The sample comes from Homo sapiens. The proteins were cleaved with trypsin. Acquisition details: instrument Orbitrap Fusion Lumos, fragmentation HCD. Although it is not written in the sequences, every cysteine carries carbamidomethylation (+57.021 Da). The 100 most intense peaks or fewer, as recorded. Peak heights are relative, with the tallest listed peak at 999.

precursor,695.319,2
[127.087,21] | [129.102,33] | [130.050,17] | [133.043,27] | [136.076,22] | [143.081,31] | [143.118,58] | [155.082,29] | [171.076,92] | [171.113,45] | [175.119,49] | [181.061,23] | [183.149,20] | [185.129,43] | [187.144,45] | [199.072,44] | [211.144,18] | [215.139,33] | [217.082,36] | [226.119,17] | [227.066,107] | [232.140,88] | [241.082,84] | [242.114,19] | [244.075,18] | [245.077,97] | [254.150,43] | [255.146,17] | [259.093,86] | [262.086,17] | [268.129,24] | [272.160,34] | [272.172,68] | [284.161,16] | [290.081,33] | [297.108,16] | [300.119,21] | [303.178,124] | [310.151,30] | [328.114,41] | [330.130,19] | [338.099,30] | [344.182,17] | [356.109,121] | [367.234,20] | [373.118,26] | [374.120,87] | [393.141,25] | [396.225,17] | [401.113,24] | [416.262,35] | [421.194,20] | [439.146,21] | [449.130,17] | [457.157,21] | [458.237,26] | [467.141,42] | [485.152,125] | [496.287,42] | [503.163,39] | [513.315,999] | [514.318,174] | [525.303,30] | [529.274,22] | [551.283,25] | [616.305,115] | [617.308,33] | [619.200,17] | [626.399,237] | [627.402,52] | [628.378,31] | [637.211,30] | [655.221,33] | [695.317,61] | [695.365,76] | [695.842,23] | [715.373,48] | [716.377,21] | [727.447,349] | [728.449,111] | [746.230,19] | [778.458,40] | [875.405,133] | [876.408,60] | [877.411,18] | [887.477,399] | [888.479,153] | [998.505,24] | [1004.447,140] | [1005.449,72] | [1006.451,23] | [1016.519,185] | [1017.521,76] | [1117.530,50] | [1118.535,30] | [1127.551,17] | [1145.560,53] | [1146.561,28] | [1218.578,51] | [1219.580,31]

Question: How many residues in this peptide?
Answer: It contains 12 residues.

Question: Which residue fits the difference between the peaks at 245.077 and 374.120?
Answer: Observed 129.043, residue mass 129.043, matched to glutamate (E).

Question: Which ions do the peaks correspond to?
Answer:
175.12,y1
232.14,y2
303.18,y3
416.26,y4
513.32,y5
626.40,y6
727.45,y7
887.48,y8
1016.52,y9
1145.56,y10
245.08,b2
374.12,b3
503.16,b4
496.29,y5-17
998.51,y9-18
1127.55,y10-18
227.07,b2-18
356.11,b3-18
485.15,b4-18
746.23,b6-18
217.08,a2
695.32,prec^2
183.15,internal LP-28
185.13,internal IA
187.14,internal TL-28
211.14,internal LP
215.14,internal TL
241.08,internal EE-18
244.08,internal CT-18
259.09,internal EE
262.09,internal CT
290.08,internal EC
133.04,Imm-C(cam)
514.32,y5 13C
627.40,y6 13C
728.45,y7 13C
888.48,y8 13C
1017.52,y9 13C
1146.56,y10 13C

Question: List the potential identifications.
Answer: EDEECTLPIAGR
Assignment confidence: confident, 99%

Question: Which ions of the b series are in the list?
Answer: b2, b3 and b4.

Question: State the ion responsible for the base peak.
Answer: m/z 513.315, ion y5, the last 5 residues (PIAGR), charge 1+.